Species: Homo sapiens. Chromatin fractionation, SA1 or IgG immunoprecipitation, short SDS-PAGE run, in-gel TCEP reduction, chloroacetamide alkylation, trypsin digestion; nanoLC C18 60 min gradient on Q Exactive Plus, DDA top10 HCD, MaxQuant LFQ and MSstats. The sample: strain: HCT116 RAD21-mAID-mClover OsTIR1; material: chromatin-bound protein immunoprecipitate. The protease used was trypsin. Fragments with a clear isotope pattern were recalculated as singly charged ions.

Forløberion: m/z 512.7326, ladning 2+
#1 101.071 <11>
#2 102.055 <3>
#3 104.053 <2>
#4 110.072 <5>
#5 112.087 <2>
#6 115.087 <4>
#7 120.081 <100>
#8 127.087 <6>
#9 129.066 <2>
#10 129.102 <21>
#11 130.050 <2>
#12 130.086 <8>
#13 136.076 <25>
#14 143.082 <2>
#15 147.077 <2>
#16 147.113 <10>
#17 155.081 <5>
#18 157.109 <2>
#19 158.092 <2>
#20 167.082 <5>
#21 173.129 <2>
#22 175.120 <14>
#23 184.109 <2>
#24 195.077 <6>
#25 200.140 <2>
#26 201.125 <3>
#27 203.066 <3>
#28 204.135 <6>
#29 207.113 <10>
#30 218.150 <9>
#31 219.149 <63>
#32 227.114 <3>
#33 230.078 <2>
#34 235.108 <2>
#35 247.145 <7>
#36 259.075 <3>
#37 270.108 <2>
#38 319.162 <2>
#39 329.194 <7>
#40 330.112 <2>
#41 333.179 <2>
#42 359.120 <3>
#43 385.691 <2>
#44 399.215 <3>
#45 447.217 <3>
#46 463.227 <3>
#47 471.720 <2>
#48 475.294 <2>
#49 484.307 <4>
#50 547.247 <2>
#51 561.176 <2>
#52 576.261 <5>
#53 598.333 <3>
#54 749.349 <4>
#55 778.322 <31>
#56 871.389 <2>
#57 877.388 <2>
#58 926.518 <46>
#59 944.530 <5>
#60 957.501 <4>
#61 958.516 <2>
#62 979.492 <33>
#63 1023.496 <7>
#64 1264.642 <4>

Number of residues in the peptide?
Its length is 9 residues.

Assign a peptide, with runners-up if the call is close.
FVSDENDAK
Confidence in the match: secure

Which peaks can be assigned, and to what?
F immonium (120.081); a2 (219.149); y7 (778.322); y1-H2O (129.102); y1 (147.113); y2 (218.150); y1-NH3 (130.086); b2 (247.145); y5 (576.261); y4 (447.217); E immonium (102.055); internal DEN (359.120); internal SD (203.066); y2-NH3 (201.125); y8 (877.388); y3 (333.179); internal ND (230.078); y2-H2O (200.140)

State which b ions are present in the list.
b2.

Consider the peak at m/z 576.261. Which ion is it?
m/z 576.261 is assigned as y5, that is, the last 5 residues (ENDAK), charge 1+.

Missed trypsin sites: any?
None were missed.

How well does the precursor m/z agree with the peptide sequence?
Since the calculated m/z is 512.7327, the error works out to -0.3 ppm.